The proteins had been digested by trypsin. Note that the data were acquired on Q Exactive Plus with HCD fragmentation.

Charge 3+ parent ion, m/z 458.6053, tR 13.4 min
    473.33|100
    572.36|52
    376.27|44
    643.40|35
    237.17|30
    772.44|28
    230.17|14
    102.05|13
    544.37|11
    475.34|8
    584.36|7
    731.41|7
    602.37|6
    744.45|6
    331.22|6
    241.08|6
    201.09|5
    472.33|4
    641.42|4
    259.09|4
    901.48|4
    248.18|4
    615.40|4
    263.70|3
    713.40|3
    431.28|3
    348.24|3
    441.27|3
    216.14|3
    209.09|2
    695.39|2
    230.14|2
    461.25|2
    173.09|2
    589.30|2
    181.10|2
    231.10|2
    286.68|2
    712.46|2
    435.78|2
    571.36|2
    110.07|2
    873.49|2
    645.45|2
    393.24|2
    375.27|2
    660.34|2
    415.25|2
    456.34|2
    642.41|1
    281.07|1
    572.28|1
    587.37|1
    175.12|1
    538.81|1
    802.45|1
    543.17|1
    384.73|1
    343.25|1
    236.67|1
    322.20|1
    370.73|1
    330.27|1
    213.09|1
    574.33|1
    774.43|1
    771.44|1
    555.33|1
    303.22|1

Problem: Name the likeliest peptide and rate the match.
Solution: [+229.1629]-TQLAEEPK[+229.1629], almost certain

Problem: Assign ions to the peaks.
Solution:
102.05	Imm-E
173.09	internal AE-CO
201.09	internal AE
230.17	whole tag
231.10	internal EE-CO
237.17	y2 2+
241.08	internal EE-H2O
259.09	internal EE
303.22	a1
331.22	b1
376.27	y1
431.28	a2
441.27	b2-H2O
473.33	y2
544.37	a3
555.33	b3-NH3
572.36	b3
584.36	y3-H2O
602.37	y3
615.40	a4
643.40	b4
713.40	y4-H2O
731.41	y4
744.45	a5
772.44	b5
802.45	y5
873.49	a6
901.48	b6
Another precursor seems to contribute: [+229.1629]-LIAGGAAQNTAR (3+, m/z 457.94): y1 175.12, b2 456.34, y4 461.25, y5 589.30, b5 641.42, y6 660.34, b6 712.46